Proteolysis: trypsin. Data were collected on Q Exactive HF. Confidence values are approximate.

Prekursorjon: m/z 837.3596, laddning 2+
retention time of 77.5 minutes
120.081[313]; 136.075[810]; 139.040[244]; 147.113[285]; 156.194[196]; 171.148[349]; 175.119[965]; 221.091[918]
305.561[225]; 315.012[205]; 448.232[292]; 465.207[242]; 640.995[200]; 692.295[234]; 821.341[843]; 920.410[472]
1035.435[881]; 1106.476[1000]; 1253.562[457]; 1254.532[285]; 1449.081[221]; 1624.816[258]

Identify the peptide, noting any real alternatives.
YGAEFADVEEDC[+57.0215]LR
P(correct): 0.99

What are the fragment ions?
1106.476: y9
175.119: y1
221.091: b2
1035.435: y8
821.341: y6
136.075: imm Y
920.410: y7
120.081: imm F
448.232: y3
692.295: y5

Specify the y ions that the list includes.
y1, y3, y5, y6, y7, y8 and y9.

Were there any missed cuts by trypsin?
No missed sites.

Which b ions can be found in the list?
b2.

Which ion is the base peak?
Assignment for m/z 1106.476: y9, i.e. the last 9 residues (ADVEEDCLR), charge 1+.